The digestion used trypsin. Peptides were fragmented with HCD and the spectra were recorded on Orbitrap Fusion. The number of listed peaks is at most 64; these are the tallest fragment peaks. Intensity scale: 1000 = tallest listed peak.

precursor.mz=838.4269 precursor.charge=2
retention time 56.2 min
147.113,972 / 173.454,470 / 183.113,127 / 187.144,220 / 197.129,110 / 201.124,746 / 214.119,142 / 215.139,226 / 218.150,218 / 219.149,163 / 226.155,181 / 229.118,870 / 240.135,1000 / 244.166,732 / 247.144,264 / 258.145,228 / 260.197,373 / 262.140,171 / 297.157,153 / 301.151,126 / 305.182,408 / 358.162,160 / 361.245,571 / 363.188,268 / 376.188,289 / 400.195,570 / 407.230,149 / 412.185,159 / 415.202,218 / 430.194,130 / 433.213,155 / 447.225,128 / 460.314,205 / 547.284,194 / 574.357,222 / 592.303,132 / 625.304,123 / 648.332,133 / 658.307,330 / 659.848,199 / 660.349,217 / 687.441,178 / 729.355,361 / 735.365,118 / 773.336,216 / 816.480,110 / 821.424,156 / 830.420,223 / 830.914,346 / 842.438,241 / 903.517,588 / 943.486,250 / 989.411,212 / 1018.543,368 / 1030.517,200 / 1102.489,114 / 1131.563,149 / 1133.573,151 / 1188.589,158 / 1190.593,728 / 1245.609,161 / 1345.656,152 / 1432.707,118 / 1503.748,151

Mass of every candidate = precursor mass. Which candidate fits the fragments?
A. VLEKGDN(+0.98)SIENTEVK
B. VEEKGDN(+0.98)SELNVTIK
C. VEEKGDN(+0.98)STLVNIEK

Candidate B: VEEKGDN(+0.98)SELNVTIK.

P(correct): 0.99
Fragment matches: y1+ 147.113 | int. TI-CO 187.144 | int. TI-H2O 197.129 | a2+ 201.124 | int. NV 214.119 | int. TI 215.139 | b2+ 229.118 | int. EK-H2O 240.135 | int. EK 258.145 | y2+ 260.197 | int. KGD 301.151 | b3+ 358.162 | y3+ 361.245 | int. EKGD 430.194 | y4+ 460.314 | y5+ 574.357 | b6+ 658.307 | y12++ 659.848 | y12++ isotope 660.349 | y6+ 687.441 | b7+ 773.336 | y7+ 816.480 | y8+ 903.517 | b9+ 989.411 | y9+ 1018.543 | b10+ 1102.489 | y10+ 1133.573 | y11+ 1190.593